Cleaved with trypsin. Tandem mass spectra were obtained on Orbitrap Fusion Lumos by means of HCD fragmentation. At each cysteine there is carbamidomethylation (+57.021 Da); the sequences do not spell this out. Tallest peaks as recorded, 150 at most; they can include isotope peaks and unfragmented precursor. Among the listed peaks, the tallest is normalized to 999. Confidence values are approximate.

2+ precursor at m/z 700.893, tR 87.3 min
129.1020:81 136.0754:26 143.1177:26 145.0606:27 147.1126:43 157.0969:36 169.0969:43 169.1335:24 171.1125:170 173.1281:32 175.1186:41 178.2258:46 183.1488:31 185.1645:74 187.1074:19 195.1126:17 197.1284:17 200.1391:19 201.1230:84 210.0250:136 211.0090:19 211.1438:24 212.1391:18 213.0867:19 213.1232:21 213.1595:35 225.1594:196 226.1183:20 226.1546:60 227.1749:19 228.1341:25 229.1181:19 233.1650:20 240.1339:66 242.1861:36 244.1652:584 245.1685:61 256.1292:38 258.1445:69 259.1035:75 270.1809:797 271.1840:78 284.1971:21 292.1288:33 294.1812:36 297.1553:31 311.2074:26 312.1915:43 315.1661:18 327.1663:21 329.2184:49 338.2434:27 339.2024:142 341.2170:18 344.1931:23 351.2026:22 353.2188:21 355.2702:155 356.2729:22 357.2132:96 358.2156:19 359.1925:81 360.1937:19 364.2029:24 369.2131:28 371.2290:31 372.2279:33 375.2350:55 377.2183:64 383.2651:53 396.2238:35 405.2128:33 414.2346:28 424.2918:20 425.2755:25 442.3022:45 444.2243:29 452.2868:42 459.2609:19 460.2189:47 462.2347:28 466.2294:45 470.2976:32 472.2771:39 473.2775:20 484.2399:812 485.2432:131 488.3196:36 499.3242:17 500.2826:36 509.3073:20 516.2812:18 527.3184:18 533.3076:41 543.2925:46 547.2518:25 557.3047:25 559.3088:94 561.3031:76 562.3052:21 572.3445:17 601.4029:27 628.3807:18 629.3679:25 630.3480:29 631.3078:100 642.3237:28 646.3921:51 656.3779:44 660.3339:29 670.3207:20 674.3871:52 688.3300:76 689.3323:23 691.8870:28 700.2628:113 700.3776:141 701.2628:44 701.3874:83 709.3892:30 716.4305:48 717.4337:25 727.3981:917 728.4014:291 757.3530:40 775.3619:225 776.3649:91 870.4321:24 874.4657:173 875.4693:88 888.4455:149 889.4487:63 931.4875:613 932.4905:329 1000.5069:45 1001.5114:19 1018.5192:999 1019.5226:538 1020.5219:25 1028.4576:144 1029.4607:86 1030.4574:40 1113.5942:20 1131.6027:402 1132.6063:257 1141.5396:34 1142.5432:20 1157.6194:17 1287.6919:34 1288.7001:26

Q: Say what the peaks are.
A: 129.1020 y1-H2O, 143.1177 a2, 145.0606 internal SG, 147.1126 y1, 157.0969 internal GV, 169.0969 internal PA, 171.1125 b2, 173.1281 internal LS-CO, 185.1645 internal VL-CO, 201.1230 internal LS, 213.0867 internal DP, 213.1595 internal VL, 226.1546 y2-H2O, 229.1181 internal LD, 240.1339 internal LSG-H2O, 242.1861 a3, 244.1652 y2, 245.1685 y2 isotope, 256.1292 internal PAS, 258.1445 internal LSG, 270.1809 b3, 271.1840 b3 isotope, 292.1288 internal SGF, 355.2702 a4, 356.2729 a4 isotope, 357.2132 internal GVLS, 358.2156 internal GVLS isotope, 359.1925 y3, 360.1937 y3 isotope, 364.2029 y7^2, 369.2131 internal PASL, 383.2651 b4, 405.2128 internal LSGF, 442.3022 a5, 452.2868 b5-H2O, 470.2976 b5, 472.2771 y4, 473.2775 y4 isotope, 484.2399 internal PASLD, 485.2432 internal PASLD isotope, 499.3242 a6, 509.3073 b6-H2O, 527.3184 b6, 557.3047 y11-H2O^2, 559.3088 y5, 630.3480 y6, 646.3921 a7, 656.3779 b7-H2O, 674.3871 b7, 691.8870 precursor-H2O^2, 709.3892 y7-H2O, 727.3981 y7, 728.4014 y7 isotope, 874.4657 y8, 875.4693 y8 isotope, 931.4875 y9, 932.4905 y9 isotope, 1000.5069 y10-H2O, 1001.5114 y10-H2O isotope, 1018.5192 y10, 1019.5226 y10 isotope, 1020.5219 y10 2nd isotope, 1113.5942 y11-H2O, 1131.6027 y11, 1132.6063 y11 isotope, 1157.6194 b12, 1287.6919 y13, 1288.7001 y13 isotope

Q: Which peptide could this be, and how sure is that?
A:
1. LGVLSGFPASLDPK 0.99